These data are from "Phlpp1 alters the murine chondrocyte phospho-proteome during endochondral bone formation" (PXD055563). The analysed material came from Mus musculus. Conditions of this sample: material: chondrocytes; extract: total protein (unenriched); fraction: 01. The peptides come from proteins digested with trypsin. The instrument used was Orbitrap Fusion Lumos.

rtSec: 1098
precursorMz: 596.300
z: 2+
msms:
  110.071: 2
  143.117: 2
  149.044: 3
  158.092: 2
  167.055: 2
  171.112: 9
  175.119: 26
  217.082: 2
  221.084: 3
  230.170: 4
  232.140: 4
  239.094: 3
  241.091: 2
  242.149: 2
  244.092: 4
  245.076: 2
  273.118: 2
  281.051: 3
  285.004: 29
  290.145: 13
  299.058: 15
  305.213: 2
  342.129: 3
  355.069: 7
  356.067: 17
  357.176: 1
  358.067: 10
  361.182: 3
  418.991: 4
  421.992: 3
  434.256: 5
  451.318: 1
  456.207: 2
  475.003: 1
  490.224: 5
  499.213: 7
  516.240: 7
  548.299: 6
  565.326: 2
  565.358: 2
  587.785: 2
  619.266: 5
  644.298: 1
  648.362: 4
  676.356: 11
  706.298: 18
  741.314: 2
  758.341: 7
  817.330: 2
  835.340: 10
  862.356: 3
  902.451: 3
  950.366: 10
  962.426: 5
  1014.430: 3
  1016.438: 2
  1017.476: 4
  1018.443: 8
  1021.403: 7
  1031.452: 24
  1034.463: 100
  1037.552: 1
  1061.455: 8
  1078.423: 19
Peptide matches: {"(tmtpro)-ENQPEDR": "secure"}
PTMs: a TMTpro tag on the N-terminus | Backbone bonds with an ion: 5 of 6 | Neutral mass: 1190.585 Da | Residues the ladder does not order: P4-E5
Annotated peaks: 158.092 -> y1-17 | 175.119 -> y1 | 273.118 -> y2-17 | 290.145 -> y2 | 305.213 -> cleaved tag | 342.129 -> internal PED | 434.256 -> b1 | 499.213 -> y4-17 | 516.240 -> y4 | 548.299 -> b2 | 587.785 -> precursor-17(2+) | 644.298 -> y5 | 648.362 -> a3 | 676.356 -> b3 | 741.314 -> y6-17 | 758.341 -> y6 | 902.451 -> b5 | 1017.476 -> b6